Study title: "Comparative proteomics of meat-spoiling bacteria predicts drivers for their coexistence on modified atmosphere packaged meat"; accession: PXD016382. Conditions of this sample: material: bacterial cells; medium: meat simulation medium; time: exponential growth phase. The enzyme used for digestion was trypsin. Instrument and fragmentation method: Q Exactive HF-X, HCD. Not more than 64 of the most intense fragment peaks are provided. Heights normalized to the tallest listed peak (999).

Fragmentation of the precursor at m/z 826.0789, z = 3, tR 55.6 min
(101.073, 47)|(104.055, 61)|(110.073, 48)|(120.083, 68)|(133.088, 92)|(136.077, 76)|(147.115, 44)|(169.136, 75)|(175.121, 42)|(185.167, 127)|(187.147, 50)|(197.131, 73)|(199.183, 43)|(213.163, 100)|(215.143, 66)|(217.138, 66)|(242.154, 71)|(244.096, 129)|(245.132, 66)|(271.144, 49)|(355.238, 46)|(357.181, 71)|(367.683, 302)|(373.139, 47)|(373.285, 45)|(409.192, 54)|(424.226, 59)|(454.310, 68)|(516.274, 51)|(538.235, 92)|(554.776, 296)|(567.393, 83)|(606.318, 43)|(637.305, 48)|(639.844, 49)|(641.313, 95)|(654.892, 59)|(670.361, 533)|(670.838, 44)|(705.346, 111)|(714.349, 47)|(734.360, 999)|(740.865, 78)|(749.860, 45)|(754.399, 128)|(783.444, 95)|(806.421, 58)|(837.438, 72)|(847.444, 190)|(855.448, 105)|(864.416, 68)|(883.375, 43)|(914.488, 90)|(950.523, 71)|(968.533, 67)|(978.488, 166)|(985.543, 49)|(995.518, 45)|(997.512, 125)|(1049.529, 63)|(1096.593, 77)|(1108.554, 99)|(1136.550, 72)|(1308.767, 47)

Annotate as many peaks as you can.
y1 at 175.121; y3 at 409.192; y4 at 538.235; y5 at 637.305; y6 at 734.360; y6++ at 367.683; y7 at 847.444; y7++ at 424.226; y8 at 978.488; y9 at 1049.529; y10 at 1136.550; b6 at 641.313; b7 at 754.399; b8 at 855.448; b9 at 968.533; b10 at 1096.593; b11++ at 606.318; b12++ at 670.838; b13++ at 714.349; y6-CH4SO at 670.361; y7-CH4SO at 783.444; y8-CH4SO at 914.488; b8-H2O at 837.438; b9-H2O at 950.523; b13-H2O++ at 705.346; b14-H2O++ at 740.865; int PV-CO at 169.136; int LT-CO at 187.147; int PV at 197.131; int LT at 215.143; int LQ at 242.154; int QD at 244.096; int LQD at 357.181; int QDE at 373.139; immonium Q at 101.073; immonium M at 104.055; immonium H at 110.073; immonium F at 120.083

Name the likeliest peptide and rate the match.
AFHDGLLTLQDESAMLPVESM[Oxidation]R
Conf.: 99%